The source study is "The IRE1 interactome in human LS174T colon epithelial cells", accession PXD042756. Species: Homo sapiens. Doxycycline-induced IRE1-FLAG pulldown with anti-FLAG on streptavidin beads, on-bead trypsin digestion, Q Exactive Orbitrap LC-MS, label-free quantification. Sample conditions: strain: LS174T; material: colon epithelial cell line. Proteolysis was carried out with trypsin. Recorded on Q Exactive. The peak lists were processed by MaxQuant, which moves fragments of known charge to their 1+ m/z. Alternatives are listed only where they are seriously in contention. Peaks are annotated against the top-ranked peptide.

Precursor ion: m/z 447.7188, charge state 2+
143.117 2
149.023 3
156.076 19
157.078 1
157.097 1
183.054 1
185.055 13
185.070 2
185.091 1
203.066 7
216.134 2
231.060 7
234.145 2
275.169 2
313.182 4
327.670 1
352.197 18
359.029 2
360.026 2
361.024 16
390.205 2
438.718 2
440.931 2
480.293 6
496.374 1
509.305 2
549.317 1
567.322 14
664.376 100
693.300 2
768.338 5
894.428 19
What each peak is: 156.08 is y(1) | 157.08 is y(1) isotope | 157.10 is internal-PS-CO | 185.09 is internal-PS | 203.07 is a(2) | 216.13 is internal-SK | 231.06 is b(2) | 352.20 is y(3) | 390.21 is y(7)++ | 480.29 is y(4) | 509.31 is internal-PSKPV | 549.32 is y(5)-H2O | 567.32 is y(5) | 664.38 is y(6) | 894.43 is precursor
Candidate: DDPSKPVH
Match confidence: 99%
PTMs: none; Chemical formula: C38H59N11O14; Calculated monoisotopic mass: 893.4243 Da; Precursor mass error: -1.4 ppm; Bond coverage: 6 of 7; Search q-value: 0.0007; Protein's organism: Homo sapiens; Observed mass: 893.423 Da; Cleavage: one end was not made by the enzyme